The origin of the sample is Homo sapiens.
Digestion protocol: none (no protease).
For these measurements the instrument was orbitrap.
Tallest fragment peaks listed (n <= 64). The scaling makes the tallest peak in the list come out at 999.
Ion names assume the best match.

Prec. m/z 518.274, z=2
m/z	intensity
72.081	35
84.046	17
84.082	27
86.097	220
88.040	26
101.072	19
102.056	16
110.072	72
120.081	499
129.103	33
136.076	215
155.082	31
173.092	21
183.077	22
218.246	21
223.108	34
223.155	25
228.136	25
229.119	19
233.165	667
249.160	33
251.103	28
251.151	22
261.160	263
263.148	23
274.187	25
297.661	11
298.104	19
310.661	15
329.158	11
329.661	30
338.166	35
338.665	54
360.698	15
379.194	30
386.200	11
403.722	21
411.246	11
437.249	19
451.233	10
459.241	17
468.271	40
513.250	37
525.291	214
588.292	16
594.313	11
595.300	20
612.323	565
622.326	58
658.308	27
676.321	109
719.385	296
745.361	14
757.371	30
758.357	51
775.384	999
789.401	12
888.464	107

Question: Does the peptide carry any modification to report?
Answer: None.

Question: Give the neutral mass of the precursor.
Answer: 1034.533 Da, from (m/z − 1.00728) × 2.

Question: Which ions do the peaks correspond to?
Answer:
72.081,imm(V)
86.097,imm(L/I)
110.072,imm(H)
120.081,imm(F)
136.076,imm(Y)
223.108,internal YS-28
233.165,a(2)
251.103,internal YS
261.160,b(2)
263.148,y(5)(2+)
274.187,y(2)
297.661,y(6)-18(2+)
379.194,y(7)-18(2+)
411.246,y(3)
468.271,y(4)
525.291,y(5)
594.313,y(6)-18
595.300,y(6)-17
612.323,y(6)
757.371,y(7)-18
758.357,y(7)-17
775.384,y(7)
888.464,y(8)

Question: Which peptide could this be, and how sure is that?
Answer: FLYSGGHRV
Confidence: confident
Close rivals: none found

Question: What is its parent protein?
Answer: Chromodomain-helicase-DNA-binding protein 1-like (CHD1L, Q86WJ1), residues 358 to 366.

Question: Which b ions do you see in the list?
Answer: b2.

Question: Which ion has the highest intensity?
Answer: The peak at m/z 775.384 belongs to y(7), i.e. the last 7 residues (YSGGHRV), charge 1+.

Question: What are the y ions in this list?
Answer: y2, y3, y4, y5, y6, y7 and y8.